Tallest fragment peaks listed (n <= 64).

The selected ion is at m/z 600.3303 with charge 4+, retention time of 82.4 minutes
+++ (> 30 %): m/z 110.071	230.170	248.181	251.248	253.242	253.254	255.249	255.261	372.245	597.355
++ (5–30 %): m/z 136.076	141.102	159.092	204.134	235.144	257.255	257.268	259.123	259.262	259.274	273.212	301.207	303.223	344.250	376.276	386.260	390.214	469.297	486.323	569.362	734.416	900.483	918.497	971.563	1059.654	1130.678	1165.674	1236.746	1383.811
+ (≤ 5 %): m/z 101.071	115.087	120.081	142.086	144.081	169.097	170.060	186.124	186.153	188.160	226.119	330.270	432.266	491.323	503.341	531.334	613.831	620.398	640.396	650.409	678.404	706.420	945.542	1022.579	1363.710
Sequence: YVK(tmt)LGMNHLSDRSEYK(tmt)
Match probability: 0.30
Assigned peaks: [(110.07, "imm. H"), (136.08, "imm. Y"), (230.17, "tag ion"), (235.14, "a2"), (376.28, "y1"), (613.83, "y8^2"), (620.40, "b3"), (1363.71, "y9")]

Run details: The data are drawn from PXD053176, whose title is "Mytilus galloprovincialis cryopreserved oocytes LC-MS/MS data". Sample organism: Mytilus galloprovincialis. Conditions of this sample: material: oocytes; multiplexed conditions: seawater control, DMSO 1.5 M, ethylene glycol 1.5 M, each cryoprotectant with flash freezing or monitored slow freezing; fraction: 8. Proteins were digested with trypsin. The mass spectrometer used for acquisition was LTQ Orbitrap Elite.